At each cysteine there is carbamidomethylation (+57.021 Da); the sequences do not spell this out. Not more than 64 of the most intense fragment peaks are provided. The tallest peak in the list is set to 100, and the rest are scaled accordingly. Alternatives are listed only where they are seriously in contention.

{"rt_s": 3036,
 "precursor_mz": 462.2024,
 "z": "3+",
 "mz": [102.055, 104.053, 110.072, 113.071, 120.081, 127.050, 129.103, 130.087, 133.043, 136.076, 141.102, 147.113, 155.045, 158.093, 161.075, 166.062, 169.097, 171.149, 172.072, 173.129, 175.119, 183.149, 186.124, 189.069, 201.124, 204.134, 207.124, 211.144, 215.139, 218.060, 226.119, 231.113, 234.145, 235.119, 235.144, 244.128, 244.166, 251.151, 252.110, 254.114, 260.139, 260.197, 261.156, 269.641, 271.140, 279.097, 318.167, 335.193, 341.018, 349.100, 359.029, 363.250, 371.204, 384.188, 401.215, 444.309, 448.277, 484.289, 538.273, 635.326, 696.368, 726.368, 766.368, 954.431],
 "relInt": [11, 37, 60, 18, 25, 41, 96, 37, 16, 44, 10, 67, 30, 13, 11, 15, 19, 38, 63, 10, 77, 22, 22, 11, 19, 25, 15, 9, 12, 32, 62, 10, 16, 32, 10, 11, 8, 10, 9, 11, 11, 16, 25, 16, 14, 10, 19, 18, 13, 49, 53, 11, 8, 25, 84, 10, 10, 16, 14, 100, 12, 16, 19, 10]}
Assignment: GNVCGMMPHPER (0.99)
PTMs: only the fixed ones
Mass error: +0.6 ppm
Cleavages seen: 8 of 11
Explained peaks: 102.055 -> Imm-E; 104.053 -> Imm-M; 110.072 -> Imm-H; 133.043 -> Imm-C(cam); 155.045 -> b2-17; 158.093 -> y1-17; 172.072 -> b2; 175.119 -> y1; 254.114 -> b3-17; 269.641 -> y4(2+); 271.140 -> b3; 318.167 -> y5(2+); 349.100 -> int(CGM); 384.188 -> y3-17; 401.215 -> y3; 538.273 -> y4; 635.326 -> y5; 766.368 -> y6; 954.431 -> y8

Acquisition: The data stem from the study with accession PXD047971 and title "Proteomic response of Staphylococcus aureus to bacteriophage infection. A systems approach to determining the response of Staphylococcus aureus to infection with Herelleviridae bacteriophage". The analysed material came from Staphylococcus aureus. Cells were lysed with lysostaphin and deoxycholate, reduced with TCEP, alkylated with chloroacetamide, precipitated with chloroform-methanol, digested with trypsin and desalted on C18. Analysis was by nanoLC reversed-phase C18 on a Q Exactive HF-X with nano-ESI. Recorded for this sample: strain: SA191REV (sequence type 239); material: cells; medium: LB. Proteolysis was carried out with trypsin.